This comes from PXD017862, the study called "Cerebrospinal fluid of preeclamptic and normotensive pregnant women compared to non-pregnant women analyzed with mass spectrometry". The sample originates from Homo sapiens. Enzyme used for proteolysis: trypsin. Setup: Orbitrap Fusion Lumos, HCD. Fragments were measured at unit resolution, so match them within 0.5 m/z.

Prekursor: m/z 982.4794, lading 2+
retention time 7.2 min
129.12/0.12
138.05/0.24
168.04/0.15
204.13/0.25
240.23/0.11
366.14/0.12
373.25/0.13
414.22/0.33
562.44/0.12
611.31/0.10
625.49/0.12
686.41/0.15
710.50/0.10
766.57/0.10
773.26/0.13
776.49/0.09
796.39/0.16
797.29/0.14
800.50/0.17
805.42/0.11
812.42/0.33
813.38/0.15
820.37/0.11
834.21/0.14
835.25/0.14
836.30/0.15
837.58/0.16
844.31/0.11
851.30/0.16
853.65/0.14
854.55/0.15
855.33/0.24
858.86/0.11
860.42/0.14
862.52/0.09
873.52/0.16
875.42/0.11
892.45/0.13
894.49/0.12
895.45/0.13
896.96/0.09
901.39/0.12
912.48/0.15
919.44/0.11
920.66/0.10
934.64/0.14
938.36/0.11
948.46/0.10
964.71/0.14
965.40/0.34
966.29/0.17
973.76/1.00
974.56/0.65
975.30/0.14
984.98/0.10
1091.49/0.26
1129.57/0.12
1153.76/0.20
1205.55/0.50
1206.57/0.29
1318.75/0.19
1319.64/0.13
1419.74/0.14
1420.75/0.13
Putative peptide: EKDTATLNCQSSGSKPAAR
Estimated confidence: 99%
Other contenders: n/a
PTMs: none
Chemical formula: C78H134N26O31S
Bonds covered: 9 of 18
Residues whose order the peaks leave open: E1-D3, T4-A5, C9-Q10, G13-K15, P16-A18
Fragment ions:
- 414.22: y4
- 686.41: y7
- 860.42: y9
- 1091.49: y11
- 1205.55: y12
- 1318.75: y13
- 1419.74: y14
- 710.50: y14^2+
- 796.39: y16^2+
- 373.25: b3
- 873.52: b8
- 895.45: b18^2+
- 240.23: b2-18
- 855.33: b8-18
- 948.46: a9
- 973.76: p-18^2+
- 1206.57: y12 13C
- 1319.64: y13 13C
- 1420.75: y14 13C